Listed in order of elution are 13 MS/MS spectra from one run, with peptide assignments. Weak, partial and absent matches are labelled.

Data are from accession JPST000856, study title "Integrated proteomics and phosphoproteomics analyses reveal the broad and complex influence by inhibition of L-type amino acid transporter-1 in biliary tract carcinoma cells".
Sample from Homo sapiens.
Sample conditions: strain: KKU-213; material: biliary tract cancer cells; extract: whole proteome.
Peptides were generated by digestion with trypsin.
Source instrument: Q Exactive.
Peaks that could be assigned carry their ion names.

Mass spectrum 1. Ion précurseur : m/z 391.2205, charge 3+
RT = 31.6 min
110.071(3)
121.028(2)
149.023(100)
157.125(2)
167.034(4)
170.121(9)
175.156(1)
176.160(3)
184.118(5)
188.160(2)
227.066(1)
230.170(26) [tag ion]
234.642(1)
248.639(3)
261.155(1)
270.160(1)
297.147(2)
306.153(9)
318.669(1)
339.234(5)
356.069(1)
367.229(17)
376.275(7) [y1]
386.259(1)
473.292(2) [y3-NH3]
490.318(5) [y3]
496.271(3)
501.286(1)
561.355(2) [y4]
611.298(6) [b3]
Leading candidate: [TMT6plex]-T[Phospho]VTAGGK[TMT6plex] (40%); [TMT6plex]-TVT[Phospho]AGGK[TMT6plex] (5%); none of these (55%)

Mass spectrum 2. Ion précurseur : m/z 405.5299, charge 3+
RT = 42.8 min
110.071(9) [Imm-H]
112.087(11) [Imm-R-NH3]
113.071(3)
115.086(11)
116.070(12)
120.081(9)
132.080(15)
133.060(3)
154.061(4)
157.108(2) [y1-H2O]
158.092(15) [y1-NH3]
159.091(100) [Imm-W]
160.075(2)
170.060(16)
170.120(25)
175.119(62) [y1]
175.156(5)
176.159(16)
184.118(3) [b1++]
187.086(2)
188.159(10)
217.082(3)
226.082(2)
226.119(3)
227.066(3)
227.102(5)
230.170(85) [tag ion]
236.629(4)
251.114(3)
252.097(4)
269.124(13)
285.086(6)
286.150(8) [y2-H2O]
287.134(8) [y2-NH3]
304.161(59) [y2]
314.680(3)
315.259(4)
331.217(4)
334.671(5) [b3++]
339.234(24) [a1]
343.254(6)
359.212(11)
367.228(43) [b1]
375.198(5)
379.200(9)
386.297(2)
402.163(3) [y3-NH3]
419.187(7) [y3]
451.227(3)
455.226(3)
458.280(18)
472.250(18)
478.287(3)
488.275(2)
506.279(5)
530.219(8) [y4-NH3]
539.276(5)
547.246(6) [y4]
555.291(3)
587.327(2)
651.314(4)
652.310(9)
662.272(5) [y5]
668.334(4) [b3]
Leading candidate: [TMT6plex]-HWDQN[Deamidated]ER (99%)
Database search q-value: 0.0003

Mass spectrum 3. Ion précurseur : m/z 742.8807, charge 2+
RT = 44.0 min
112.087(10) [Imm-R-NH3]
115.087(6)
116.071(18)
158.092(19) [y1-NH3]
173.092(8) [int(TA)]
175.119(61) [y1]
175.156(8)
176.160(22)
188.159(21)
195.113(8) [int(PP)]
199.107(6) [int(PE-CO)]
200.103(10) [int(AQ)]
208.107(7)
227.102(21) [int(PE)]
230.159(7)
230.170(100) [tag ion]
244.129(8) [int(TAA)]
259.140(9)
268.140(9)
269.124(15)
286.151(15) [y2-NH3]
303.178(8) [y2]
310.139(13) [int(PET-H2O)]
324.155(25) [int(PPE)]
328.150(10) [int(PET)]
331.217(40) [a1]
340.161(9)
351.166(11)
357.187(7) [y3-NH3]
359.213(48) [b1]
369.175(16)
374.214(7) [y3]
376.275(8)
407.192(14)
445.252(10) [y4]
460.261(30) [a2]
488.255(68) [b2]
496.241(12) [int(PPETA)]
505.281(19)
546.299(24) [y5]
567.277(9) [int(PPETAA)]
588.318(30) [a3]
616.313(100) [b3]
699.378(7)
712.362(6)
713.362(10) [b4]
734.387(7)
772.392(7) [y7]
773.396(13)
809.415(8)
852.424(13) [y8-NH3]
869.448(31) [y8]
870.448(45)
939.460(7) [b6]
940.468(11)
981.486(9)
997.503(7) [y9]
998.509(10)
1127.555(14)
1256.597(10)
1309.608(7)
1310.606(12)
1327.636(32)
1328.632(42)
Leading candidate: [TMT6plex]-EEQPPETAAQR (99%)
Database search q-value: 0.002; Cleavage: one end was not made by the enzyme

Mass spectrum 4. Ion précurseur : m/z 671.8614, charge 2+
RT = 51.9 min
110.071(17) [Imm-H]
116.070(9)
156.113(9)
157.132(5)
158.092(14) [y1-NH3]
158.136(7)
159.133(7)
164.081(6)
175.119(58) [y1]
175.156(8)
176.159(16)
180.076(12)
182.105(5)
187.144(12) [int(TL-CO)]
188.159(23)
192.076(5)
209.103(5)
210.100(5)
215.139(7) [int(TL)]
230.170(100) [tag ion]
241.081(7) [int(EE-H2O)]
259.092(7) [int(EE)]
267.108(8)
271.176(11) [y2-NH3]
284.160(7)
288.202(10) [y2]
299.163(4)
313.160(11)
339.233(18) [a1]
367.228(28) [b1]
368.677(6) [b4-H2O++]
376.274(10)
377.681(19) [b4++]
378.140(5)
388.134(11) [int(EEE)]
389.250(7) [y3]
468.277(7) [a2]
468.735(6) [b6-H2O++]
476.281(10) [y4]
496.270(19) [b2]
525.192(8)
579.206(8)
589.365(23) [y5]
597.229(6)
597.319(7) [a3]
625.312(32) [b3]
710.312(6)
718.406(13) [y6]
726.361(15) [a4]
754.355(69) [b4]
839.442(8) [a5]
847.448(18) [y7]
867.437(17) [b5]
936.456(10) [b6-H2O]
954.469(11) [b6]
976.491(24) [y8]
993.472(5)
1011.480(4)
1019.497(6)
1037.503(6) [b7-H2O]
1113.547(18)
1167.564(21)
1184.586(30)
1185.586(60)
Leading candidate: [TMT6plex]-HEEEISTLR (99%)
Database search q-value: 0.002; Cleavage: one end was not made by the enzyme

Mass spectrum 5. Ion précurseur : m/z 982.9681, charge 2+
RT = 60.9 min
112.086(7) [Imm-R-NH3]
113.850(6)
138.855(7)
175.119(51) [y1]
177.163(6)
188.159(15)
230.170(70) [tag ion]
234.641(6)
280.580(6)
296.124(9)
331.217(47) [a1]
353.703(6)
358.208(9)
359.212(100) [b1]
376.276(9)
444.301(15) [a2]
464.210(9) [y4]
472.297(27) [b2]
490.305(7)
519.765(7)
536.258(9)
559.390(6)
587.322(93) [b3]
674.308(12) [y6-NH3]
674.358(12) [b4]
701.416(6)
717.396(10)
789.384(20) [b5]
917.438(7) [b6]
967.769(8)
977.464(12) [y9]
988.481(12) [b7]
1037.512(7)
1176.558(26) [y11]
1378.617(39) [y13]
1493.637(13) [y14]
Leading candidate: [TMT6plex]-EIN[Deamidated]SDQATQGNISSDR (99%)
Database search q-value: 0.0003

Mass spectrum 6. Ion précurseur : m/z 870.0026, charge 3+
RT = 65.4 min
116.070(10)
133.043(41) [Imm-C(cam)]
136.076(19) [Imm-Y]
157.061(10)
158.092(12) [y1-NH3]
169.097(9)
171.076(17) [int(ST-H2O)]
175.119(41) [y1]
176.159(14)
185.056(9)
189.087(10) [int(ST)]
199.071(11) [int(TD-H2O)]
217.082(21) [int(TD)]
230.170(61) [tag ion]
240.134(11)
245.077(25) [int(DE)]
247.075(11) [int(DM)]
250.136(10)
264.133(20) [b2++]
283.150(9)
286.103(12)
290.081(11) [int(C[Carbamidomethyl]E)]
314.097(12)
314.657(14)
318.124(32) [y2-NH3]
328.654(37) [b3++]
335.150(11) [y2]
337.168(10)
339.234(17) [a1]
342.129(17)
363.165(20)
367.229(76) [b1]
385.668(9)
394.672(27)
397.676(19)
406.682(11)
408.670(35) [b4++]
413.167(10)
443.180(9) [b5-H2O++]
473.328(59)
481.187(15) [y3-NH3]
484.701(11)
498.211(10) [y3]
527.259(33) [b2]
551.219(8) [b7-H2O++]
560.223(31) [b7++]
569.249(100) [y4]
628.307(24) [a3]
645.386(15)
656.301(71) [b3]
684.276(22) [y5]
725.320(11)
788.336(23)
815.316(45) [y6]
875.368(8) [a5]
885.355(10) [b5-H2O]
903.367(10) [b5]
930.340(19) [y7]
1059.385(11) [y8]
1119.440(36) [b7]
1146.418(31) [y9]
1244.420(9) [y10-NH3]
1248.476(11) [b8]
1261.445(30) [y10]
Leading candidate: [TMT6plex]-HC[Carbamidomethyl]EC[Carbamidomethyl]STDEVN[Deamidated]SEDMDAYC[Carbamidomethyl]R (99%)
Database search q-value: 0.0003

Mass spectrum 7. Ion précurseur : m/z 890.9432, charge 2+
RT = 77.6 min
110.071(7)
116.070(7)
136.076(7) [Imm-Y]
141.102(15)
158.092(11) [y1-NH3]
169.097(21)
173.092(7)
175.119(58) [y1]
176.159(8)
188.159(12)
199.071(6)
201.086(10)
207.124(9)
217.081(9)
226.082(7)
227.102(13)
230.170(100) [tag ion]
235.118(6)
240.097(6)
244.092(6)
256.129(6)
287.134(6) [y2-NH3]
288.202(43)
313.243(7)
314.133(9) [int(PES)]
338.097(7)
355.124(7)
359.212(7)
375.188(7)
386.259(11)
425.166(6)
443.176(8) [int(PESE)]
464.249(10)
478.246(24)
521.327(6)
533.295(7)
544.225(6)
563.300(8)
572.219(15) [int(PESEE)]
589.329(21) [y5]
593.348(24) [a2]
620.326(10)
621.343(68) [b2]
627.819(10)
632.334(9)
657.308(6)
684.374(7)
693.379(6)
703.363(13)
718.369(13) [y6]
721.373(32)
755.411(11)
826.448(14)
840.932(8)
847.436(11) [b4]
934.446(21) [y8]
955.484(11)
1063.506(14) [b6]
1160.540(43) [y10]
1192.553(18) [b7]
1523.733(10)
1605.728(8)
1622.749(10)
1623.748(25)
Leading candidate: [TMT6plex]-YK[Succinyl]PESEELTAER (40%); none of these (60%)

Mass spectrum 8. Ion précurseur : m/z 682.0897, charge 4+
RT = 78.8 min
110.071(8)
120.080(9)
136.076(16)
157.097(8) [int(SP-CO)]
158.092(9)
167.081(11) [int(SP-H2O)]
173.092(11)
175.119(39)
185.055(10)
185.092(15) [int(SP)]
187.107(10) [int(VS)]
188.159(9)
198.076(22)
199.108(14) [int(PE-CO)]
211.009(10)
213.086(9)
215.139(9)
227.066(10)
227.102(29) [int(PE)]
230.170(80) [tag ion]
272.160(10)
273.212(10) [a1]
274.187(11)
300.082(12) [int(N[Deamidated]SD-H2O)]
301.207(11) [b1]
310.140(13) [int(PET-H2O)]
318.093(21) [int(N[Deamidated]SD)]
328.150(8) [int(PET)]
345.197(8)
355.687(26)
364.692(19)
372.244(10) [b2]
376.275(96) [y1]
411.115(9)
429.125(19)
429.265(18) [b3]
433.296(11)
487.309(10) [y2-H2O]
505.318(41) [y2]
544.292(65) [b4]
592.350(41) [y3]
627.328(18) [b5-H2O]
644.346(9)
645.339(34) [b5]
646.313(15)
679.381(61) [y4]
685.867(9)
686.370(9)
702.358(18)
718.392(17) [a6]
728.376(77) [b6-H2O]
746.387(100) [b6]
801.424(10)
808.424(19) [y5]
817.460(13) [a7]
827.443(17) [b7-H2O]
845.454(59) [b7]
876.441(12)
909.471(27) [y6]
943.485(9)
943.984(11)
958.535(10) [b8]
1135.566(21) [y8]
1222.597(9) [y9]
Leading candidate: [TMT6plex]-AAGDTTVIEN[Deamidated]SDVSPETESSEK[TMT6plex] (65%); [TMT6plex]-AAGDTTVIENSDVSPETESSEK[TMT6plex] picked at isotope +1 (25%)

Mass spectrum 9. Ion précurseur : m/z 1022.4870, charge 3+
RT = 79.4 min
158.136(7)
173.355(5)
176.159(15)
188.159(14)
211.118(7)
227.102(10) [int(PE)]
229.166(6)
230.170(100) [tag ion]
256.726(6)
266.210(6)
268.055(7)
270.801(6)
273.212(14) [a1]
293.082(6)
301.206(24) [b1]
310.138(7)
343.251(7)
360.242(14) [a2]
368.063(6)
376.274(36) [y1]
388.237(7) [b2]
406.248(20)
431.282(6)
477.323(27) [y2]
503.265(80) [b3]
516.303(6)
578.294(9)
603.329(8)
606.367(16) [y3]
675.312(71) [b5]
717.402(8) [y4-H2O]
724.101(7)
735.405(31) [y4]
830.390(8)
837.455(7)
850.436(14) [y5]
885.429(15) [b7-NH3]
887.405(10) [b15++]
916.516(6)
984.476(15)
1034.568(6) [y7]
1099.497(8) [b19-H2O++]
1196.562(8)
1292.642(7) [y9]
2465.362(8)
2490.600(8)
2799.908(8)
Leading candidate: [TMT6plex]-ASN[Deamidated]GN[Deamidated]ARPETVTNDDEEALDEETK[TMT6plex] (90%)

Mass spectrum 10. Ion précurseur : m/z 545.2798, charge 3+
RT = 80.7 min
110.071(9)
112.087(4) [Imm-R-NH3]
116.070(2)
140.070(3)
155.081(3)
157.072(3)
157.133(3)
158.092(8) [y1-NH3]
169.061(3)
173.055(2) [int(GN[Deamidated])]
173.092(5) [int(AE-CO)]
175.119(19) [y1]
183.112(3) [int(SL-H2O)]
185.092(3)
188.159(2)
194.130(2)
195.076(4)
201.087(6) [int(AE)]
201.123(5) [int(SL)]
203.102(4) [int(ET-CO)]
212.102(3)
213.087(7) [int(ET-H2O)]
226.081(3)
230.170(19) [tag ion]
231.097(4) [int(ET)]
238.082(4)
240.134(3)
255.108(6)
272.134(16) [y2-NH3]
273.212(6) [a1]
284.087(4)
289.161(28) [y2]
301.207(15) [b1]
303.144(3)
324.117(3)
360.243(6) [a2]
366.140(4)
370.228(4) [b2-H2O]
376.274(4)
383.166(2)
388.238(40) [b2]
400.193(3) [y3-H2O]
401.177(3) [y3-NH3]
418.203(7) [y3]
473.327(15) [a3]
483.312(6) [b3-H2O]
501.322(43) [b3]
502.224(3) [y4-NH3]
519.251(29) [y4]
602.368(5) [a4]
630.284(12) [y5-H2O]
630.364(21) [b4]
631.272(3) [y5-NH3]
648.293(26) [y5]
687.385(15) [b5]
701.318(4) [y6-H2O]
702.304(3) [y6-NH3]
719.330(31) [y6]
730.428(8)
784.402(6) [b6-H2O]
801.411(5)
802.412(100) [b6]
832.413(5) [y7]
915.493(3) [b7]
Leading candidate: [TMT6plex]-ASLEGN[Deamidated]LAETENR (99%)
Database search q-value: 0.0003

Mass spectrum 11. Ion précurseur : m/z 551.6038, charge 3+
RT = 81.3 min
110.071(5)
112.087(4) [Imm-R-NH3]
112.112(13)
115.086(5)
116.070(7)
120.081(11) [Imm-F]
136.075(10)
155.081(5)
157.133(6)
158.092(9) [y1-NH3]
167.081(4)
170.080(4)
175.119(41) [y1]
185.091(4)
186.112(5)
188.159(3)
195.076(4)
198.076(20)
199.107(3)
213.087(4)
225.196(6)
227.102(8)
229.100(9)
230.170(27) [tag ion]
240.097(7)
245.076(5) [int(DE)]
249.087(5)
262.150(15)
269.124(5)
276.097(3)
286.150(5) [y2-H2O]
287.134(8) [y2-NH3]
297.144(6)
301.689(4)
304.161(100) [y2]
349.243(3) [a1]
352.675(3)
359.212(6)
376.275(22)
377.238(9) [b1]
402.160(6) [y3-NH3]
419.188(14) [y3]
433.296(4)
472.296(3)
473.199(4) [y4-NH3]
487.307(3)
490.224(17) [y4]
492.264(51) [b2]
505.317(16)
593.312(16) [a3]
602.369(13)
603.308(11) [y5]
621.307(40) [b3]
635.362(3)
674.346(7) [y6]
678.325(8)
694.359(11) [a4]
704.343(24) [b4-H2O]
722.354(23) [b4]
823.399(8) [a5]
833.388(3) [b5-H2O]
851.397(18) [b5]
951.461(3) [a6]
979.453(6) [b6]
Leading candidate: [TMT6plex]-FDETEQALAN[Deamidated]ER (99%)
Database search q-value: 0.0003

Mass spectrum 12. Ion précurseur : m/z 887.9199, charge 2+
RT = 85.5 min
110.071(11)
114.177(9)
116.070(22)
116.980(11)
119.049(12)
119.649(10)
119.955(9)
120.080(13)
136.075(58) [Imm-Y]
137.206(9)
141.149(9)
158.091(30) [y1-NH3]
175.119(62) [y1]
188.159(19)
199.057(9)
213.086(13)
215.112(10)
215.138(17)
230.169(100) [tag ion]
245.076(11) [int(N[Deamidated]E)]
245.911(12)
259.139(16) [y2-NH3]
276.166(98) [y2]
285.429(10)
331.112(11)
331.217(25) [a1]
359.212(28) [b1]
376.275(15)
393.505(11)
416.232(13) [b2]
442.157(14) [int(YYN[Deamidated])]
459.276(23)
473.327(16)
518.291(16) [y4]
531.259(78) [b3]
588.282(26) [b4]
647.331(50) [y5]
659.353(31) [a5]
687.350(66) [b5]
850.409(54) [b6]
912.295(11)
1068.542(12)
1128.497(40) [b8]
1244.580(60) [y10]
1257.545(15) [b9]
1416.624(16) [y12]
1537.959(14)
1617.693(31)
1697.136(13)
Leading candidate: [TMT6plex]-EGDGVYYN[Deamidated]ELETR (99%)
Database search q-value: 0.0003

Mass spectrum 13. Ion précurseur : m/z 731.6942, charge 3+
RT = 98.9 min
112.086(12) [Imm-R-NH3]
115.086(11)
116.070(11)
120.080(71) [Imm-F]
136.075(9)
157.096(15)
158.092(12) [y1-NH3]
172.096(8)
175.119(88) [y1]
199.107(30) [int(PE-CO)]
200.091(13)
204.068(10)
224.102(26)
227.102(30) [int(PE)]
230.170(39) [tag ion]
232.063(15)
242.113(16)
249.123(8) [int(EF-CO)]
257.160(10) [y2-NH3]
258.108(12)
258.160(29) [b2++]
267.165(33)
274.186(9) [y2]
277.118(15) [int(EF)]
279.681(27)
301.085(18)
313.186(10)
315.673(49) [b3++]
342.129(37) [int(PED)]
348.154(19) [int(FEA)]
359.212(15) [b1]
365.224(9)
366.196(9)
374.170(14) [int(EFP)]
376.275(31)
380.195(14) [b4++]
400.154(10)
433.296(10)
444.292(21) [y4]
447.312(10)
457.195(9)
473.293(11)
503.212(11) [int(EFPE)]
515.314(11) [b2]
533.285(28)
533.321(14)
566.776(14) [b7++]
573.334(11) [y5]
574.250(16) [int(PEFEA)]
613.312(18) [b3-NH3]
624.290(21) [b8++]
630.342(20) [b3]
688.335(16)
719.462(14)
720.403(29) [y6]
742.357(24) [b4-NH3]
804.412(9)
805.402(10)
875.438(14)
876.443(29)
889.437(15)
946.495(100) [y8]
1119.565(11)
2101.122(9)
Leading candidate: [TMT6plex]-ERN[Deamidated]EFPEDPEFEAVVR (99%)
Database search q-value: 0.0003